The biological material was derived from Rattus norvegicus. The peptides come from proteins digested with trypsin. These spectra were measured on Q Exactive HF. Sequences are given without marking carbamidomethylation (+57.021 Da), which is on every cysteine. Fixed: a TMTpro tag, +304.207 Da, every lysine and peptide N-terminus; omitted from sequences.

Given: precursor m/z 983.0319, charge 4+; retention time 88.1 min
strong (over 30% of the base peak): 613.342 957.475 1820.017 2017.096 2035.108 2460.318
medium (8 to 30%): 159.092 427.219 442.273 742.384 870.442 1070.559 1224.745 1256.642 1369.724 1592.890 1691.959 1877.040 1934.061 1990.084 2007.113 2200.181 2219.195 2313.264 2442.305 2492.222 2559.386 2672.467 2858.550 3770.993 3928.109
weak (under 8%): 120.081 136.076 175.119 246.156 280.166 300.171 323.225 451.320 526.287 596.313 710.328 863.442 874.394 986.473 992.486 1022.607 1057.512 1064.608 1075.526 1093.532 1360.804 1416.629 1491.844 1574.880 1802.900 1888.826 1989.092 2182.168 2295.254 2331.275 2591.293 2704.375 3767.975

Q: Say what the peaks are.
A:
175.119 y1
246.156 y2
613.342 y6
742.384 y7
870.442 y8
957.475 y9
1070.559 y10
1256.642 y11
1369.724 y12
442.273 b1
1022.607 b6
1360.804 b9
1491.844 b10
1592.890 b11
1691.959 b12
1820.017 b13
1877.040 b14
1934.061 b15
2035.108 b16
2219.195 b18
596.313 y6-NH3
1574.880 b11-H2O
2017.096 b16-H2O
2007.113 a16
300.171 int(LW)
427.219 int(PSLE)
526.287 int(PSLEV)
159.092 W immonium

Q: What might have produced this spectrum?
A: HPDLVRPLQMTVQGGTPSLEVLWLSQEPAAQAR (secure, 99%)

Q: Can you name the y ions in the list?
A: y1, y2, y6, y7, y8, y9, y10, y11 and y12.